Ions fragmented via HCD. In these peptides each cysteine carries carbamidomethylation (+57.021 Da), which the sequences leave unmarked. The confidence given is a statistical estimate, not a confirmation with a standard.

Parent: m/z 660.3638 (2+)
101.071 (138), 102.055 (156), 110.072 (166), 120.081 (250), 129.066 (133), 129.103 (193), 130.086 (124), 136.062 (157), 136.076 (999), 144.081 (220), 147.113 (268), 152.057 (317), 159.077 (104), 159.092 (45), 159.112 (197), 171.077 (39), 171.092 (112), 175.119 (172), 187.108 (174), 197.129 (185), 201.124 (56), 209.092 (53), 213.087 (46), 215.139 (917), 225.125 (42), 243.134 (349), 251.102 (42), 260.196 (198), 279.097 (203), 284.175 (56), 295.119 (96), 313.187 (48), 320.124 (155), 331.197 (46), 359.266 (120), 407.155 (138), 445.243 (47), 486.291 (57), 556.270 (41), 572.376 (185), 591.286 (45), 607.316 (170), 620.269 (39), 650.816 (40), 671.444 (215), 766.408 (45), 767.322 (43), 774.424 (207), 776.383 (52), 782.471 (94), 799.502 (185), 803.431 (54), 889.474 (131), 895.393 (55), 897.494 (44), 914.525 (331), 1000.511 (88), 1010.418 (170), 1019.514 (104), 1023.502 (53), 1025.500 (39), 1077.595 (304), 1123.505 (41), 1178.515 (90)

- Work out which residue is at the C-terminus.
  K, lysine.

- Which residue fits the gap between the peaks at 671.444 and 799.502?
  The interval measures 128.058 and matches glutamine (Q), residue mass 128.059.

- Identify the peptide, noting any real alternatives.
  EIYN[Deamidated]QVNVVLK - almost certain, 98%

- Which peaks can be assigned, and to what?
  136.08 immonium Y, 215.14 a2, 243.13 b2, 914.53 y8, 1077.60 y9, 147.11 y1, 671.44 y6, 279.10 YN[Deamidated] internal, 260.20 y2, 129.10 y1-H2O, 572.38 y5, 799.50 y7, 102.06 a1, 101.07 immonium Q, 407.16 YN[Deamidated]Q internal, 130.09 y1-NH3, 359.27 y3, 782.47 y7-NH3, 313.19 VNV internal, 897.49 y8-NH3, 225.13 b2-H2O, 251.10 YN[Deamidated]-CO internal

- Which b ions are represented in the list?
  b2.